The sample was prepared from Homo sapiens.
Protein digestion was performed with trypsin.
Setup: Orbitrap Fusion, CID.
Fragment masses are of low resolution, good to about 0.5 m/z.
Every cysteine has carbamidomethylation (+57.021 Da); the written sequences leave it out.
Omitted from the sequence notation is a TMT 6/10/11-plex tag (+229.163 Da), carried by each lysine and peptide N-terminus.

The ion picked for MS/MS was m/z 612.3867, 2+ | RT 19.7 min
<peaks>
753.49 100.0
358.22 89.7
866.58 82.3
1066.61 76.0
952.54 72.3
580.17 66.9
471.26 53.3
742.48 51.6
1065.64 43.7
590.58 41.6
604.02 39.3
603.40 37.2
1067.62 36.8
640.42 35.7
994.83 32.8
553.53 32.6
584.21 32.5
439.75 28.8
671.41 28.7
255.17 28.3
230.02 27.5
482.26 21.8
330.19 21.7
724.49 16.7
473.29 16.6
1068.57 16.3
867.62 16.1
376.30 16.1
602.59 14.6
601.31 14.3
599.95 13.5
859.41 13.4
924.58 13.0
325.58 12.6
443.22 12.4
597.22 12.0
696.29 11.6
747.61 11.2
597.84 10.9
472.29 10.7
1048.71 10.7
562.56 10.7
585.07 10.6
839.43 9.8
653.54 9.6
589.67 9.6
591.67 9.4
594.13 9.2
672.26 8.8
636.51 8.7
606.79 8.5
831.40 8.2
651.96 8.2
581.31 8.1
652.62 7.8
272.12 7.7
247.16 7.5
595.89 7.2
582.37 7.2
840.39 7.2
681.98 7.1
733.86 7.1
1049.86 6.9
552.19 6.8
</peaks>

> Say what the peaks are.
{"272.12": "y2 +PR", "482.26": "y4 +PL", "553.53": "y5 +A", "640.42": "y6 +S", "753.49": "y7 +L", "866.58": "y8 +I", "358.22": "b1 +Q", "471.26": "b2 +I", "671.41": "b4 +LS", "742.48": "b5 +A", "839.43": "b6 +P", "952.54": "b7 +L", "255.17": "y2-NH3", "724.49": "b5-H2O", "330.19": "a1", "443.22": "a2", "924.58": "a7", "603.40": "parent-H2O^2", "472.29": "b2 isotope", "672.26": "b4 isotope", "867.62": "y8 isotope"}

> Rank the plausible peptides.
QILSAPLPR
Confidence: high, 99%

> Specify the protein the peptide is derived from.
Protein timeless homolog (TIMELESS, Q9UNS1), residues 648 to 656.